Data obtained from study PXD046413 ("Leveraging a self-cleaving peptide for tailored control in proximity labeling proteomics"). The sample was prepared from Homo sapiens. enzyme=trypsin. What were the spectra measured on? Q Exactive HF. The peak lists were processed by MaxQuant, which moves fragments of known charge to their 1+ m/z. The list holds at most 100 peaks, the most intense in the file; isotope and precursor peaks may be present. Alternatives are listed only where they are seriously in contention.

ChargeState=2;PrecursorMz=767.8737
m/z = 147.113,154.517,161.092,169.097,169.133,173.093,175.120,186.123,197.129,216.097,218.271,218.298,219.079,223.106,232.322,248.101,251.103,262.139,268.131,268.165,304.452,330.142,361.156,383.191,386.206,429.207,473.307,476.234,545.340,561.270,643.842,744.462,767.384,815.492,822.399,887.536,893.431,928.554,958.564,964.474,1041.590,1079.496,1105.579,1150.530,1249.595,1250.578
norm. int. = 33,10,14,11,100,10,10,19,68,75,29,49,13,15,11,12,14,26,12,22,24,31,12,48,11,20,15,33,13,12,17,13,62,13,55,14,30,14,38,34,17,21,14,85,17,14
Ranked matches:
1. TSPVADAAGW[Trp->Kynurenin]VDVDK (0.85)
Chemical formula: C66H103N17O25
Precursor mass error: +1.1 ppm
Matched intensity: 35%
Backbone bonds with an ion: 9 of 14
Source protein: Sulfide:quinone oxidoreductase, mitochondrial (SQOR, Q9Y6N5)
Position in protein: 306-320
Protein's organism: Homo sapiens
Precursor neutral mass: 1533.733 Da
Marked peaks: 147.11 -> y1 +K, 262.14 -> y2 +D, 476.23 -> y4 +DV, 822.40 -> y7 +GW[Trp->Kynurenin]V, 893.43 -> y8 +A, 964.47 -> y9 +A, 1079.50 -> y10 +D, 1150.53 -> y11 +A, 1249.60 -> y12 +V, 268.13 -> b3-H2O, 161.09 -> a2, 268.17 -> internal PVA, 383.19 -> internal PVAD